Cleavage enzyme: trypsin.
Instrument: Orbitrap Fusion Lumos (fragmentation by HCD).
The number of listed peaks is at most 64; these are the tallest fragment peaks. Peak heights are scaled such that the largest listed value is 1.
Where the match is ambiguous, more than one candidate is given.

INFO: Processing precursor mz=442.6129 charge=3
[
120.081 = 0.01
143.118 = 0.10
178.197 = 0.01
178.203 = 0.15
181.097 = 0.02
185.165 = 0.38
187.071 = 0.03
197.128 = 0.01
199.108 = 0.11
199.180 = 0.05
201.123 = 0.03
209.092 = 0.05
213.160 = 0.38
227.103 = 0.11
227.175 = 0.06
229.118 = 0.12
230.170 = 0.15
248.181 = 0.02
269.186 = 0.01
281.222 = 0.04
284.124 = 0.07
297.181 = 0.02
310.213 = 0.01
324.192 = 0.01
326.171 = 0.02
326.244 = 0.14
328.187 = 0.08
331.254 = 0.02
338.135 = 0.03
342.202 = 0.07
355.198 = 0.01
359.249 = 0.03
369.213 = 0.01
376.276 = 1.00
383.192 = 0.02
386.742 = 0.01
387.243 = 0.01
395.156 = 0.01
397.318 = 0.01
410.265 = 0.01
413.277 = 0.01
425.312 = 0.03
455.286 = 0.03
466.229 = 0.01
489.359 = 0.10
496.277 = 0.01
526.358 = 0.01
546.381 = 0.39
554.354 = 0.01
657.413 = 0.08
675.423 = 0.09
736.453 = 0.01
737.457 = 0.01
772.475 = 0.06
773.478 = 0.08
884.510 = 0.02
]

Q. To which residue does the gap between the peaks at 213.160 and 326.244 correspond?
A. For a gap of 113.084, the match is leucine or isoleucine (L/I), with residue mass 113.084.

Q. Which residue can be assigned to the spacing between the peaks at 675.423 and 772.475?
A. Gap of 97.052 observed, consistent with residue mass 97.053 for proline (P).

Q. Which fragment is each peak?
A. a_2 at 185.165, internal EG at 187.071, internal EP-CO at 199.108, internal LI-CO at 199.180, internal VE-CO at 201.123, internal EP-H2O at 209.092, b_2 at 213.160, internal EP at 227.103, internal LI at 227.175, internal VE at 229.118, intact tag at 230.170, internal PEG at 284.124, internal IVE-H2O at 324.192, internal VEP at 326.171, b_3 at 326.244, internal IVE at 342.202, y_1-NH3 at 359.249, y_1 at 376.276, y_5^2 at 386.742, a_4 at 397.318, b_4 at 425.312, internal LIVE at 455.286, y_2 at 489.359, a_5 at 526.358, y_3 at 546.381, b_5 at 554.354, y_4-H2O at 657.413, y_4 at 675.423, y_5 at 772.475

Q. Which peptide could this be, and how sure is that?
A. VLIVEPEGIK(+229.16) - 99%

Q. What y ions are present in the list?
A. y1, y2, y3, y4 and y5.

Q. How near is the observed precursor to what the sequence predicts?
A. The m/z should be 442.6129 in theory, so the error is 0.0 ppm.

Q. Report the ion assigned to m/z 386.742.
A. The peak at m/z 386.742 belongs to y_5^2, i.e. the last 5 residues (PEGIK), charge 2+.